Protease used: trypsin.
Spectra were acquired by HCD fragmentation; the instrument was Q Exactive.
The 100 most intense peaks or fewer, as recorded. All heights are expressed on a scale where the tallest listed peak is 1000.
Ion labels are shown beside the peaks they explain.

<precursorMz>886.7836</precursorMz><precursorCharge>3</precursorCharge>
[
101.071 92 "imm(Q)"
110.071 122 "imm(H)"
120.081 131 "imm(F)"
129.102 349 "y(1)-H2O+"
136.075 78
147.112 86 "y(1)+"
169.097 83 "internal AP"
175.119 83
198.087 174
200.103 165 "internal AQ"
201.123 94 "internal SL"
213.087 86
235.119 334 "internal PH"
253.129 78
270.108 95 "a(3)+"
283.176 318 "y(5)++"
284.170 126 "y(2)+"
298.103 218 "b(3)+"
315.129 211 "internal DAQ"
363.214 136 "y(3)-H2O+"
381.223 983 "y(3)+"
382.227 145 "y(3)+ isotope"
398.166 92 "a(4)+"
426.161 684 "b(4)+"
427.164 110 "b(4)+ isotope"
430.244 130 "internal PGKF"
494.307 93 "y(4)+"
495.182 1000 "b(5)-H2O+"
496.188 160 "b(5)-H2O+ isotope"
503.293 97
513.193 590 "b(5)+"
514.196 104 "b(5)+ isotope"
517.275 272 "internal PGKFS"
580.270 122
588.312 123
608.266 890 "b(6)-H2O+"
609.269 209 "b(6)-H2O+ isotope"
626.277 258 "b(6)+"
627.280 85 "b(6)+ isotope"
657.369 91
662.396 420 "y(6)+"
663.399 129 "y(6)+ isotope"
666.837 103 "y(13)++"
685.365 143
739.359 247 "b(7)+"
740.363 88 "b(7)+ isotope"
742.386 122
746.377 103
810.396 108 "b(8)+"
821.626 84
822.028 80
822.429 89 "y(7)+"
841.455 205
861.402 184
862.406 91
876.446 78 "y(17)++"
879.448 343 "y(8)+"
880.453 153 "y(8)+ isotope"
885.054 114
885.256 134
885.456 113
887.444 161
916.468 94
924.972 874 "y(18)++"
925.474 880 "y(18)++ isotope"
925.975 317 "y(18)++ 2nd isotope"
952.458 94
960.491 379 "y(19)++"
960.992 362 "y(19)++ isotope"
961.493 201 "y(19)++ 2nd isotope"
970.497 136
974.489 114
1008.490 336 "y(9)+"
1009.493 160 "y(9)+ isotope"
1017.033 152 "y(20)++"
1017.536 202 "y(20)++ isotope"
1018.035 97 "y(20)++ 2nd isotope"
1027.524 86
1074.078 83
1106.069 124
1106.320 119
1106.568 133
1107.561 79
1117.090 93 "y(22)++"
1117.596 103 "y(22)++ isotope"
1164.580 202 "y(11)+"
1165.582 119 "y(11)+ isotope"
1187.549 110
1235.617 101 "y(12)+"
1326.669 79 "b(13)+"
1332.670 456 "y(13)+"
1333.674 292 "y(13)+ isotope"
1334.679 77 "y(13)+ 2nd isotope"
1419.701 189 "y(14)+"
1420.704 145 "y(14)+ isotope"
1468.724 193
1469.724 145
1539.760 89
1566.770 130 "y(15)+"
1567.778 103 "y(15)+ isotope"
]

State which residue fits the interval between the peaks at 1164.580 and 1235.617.
Gap of 71.037 observed, consistent with residue mass 71.037 for alanine (A).

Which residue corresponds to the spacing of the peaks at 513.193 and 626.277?
Taking the difference yields 113.084, in agreement with leucine or isoleucine (L/I), residue mass 113.084.

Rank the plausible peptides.
- (pyro)-QDAQSLLAPGKFSPAGVEGC(cam)PALPHK, high